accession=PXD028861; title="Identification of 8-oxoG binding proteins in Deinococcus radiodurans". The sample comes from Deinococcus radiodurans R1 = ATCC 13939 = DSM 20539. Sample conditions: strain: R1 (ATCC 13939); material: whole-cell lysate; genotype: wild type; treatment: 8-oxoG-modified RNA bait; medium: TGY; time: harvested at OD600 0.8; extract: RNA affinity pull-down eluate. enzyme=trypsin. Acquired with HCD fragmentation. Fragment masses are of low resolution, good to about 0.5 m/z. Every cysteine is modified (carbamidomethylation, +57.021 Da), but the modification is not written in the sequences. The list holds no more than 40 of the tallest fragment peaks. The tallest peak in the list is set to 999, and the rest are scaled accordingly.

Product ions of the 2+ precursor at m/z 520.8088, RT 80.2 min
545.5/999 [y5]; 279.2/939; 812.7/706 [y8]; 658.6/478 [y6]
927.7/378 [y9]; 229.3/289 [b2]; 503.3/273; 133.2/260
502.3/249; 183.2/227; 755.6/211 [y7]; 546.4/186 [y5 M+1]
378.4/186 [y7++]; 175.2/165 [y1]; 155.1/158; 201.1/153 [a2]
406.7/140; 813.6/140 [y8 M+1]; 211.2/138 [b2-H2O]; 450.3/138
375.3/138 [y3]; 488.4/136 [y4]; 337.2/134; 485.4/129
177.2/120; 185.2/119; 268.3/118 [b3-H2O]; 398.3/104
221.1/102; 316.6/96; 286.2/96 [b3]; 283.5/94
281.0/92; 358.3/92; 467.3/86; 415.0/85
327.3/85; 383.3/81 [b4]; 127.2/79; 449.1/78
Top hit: LDGPLGLSLR [99%]
Modifications: none; Precursor mass error: +0.4 ppm; Intensity explained: 54%; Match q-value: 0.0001; From protein: DUF4403 family protein (DR_2599, Q9RR95); Position in protein: 342-351